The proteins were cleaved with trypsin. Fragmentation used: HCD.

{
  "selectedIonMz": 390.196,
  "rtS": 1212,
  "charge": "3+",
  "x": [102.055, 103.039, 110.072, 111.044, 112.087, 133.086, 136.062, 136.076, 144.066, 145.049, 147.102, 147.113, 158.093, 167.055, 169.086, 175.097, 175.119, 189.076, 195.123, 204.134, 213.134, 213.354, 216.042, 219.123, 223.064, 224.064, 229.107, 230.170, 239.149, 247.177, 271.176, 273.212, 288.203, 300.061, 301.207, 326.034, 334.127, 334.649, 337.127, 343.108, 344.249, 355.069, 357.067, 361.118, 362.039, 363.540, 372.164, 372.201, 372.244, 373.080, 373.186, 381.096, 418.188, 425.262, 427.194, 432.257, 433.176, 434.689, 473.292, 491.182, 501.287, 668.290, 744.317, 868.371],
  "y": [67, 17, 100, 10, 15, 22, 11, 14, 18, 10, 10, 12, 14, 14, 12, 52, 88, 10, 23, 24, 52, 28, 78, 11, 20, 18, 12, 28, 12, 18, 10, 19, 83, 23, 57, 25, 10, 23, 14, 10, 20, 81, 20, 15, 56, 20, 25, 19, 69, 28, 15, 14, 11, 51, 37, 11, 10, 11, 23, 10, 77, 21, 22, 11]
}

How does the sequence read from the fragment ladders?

Neutral mass 1167.566 Da (precursor m/z 390.196, 3+).

From a start of water plus a proton (19.018), the y ions read from the C-terminal end:
y1 175.119: +156.101 = R
y2 288.203: +113.084 = L/I
y3 425.262: +137.059 = H
y4 668.290: +243.028 = Y(+79.97)
y6 868.371: +200.081 = maybe A + E; order not shown
End of the y ladder to MH+: 300.20 = A with the terminal +229.16

b series, N-terminal end first, starting from the mass of a proton (1.007):
b1 301.207: +300.200 = A with the terminal +229.16
b2 372.244: +71.037 = A
b3 501.287: +129.043 = E
b4 744.317: +243.030 = Y(+79.97)
Last b -> MH+ - H2O (whole peptide): 406.25 = residues left unassigned

The peptide [TMT6plex]-AAEY[Phospho]HLR is the match, with a theoretical mass of 1167.564 Da. The masses do not tell L from I, so that choice is not read from the ladders.

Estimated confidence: 99%
Explained peaks: imm E = 102.055, imm H = 110.072, imm R-NH3 = 112.087, imm Y = 136.076, y(1)-NH3 = 158.093, y(1) = 175.119, y(3)++ = 213.134, imm Y(ph) = 216.042, intact tag = 230.170, y(2)-NH3 = 271.176, a(1) = 273.212, y(2) = 288.203, b(1) = 301.207, y(4)++ = 334.649, a(2) = 344.249, int(EY[Phospho]-H2O) = 355.069, b(2) = 372.244, int(EY[Phospho]) = 373.080, int(Y[Phospho]H) = 381.096, y(3) = 425.262, y(6)++ = 434.689, a(3) = 473.292, b(3) = 501.287, y(4) = 668.290, b(4) = 744.317, y(6) = 868.371